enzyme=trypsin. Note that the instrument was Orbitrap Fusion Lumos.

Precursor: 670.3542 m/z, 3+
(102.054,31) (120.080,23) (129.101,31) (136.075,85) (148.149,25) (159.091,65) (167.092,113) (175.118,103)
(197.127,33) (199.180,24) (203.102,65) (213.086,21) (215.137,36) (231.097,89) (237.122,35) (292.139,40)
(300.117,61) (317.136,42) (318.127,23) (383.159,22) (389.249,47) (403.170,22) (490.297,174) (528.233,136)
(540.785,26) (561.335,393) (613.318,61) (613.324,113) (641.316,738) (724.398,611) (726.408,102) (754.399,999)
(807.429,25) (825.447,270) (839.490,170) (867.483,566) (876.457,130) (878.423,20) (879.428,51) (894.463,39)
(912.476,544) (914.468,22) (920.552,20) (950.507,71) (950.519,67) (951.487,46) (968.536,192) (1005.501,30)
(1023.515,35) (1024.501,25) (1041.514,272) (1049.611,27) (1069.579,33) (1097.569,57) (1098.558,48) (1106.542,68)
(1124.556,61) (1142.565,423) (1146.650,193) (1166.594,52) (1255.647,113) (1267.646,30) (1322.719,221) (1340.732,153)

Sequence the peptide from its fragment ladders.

Since the precursor at m/z 670.3542 has charge 3+, its neutral mass is 2008.041 Da.

y series | from C-terminus | start H2O + H+ (19.018):
y1 175.118: +156.100 = R
y3 389.249: +214.131 = possibly L/I + T
y4 490.297: +101.048 = T
y5 561.335: +71.038 = A
y6 724.398: +163.063 = Y
y7 825.447: +101.049 = T
y8 912.476: +87.029 = S
y9 1041.514: +129.038 = E
y10 1142.565: +101.051 = T
y11 1255.647: +113.082 = L/I
From the last y ion to the intact peptide (MH+): 753.40 = a gap that this step does not resolve

b fragments, read from the N-terminus, starting with one proton (1.007):
b2 317.136: +316.129 = possibly C(+57.02) + R
b4 528.233: +211.097 = possibly N + P
b5 641.316: +113.083 = L/I
b6 754.399: +113.083 = L/I
b7 867.483: +113.084 = L/I
b8 968.536: +101.053 = T
b9 1097.569: +129.033 = E

Result: [316.129 Da][211.097 Da]LLLTESTYAT[214.131 Da]R, incomplete where a mass is shown. Leu and Ile weigh the same, so both are written L.

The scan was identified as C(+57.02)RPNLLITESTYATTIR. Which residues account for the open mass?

316.129 = C(+57.02)R (calculated 316.132)
211.097 = PN (calculated 211.096)
214.131 = TI (calculated 214.132)
The whole peptide comes to 2008.041 Da, against 2008.041 measured.

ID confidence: high
Peak assignments: b6 (754.399), b5 (641.316), y6 (724.398), b7 (867.483), y8 (912.476), y10 (1142.565), y5 (561.335), y9 (1041.514), y7 (825.447), b8 (968.536), y4 (490.297), a7 (839.490), b4 (528.233), a5 (613.324), y11 (1255.647), y1 (175.118), a6 (726.408), internal TE (231.097), Y immonium (136.075), b8-H2O (950.519), internal TT (203.102), internal TES-H2O (300.117), y10-H2O (1124.556), b9 (1097.569), b10-H2O (1166.594), y3 (389.249), b2 (317.136), y8-H2O (894.463), internal IT (215.137), y9-H2O (1023.515), internal IT-H2O (197.127), a9 (1069.579), E immonium (102.054), b11-H2O (1267.646), y7-H2O (807.429), internal TES (318.127), internal TE-H2O (213.086)